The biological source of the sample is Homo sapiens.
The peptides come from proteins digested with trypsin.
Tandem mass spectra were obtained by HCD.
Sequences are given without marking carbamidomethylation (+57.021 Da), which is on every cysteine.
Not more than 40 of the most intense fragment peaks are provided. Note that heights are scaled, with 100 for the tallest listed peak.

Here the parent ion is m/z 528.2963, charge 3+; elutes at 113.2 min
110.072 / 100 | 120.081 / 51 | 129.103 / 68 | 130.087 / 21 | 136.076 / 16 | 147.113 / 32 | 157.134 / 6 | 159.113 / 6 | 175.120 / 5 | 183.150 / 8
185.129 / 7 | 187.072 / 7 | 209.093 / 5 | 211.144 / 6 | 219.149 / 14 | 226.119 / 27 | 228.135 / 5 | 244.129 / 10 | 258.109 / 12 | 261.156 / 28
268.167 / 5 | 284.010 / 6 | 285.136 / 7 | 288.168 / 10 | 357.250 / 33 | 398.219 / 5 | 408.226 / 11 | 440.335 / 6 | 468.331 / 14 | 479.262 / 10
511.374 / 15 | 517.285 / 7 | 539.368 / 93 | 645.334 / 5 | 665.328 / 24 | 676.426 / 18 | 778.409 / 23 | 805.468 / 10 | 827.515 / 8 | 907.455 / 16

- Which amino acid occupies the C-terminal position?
  That is lysine (K).

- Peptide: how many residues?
  It has 14 residues.

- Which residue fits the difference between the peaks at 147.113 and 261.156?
  The residue mass of asparagine (N) is 114.043, which matches the gap of 114.043.

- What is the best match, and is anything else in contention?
    RLVVAHELGEAFNK [0.99]

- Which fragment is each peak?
  110.072 is imm(H), 539.368 is b5, 129.103 is y1-H2O, 120.081 is imm(F), 147.113 is y1, 261.156 is y2, 665.328 is y6, 778.409 is y7, 130.087 is y1-NH3, 676.426 is b6, 907.455 is y8, 511.374 is a5, 468.331 is b4, 258.109 is internal GEA, 408.226 is y3, 244.129 is y2-NH3, 805.468 is b7, 479.262 is y4, 187.072 is internal GE, 440.335 is a4

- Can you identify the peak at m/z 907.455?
  The signal at m/z 907.455 is annotated y8: the last 8 residues (ELGEAFNK), charge 1+.

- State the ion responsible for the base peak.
  That's imm(H) at m/z 110.072, in other words the immonium ion of histidine.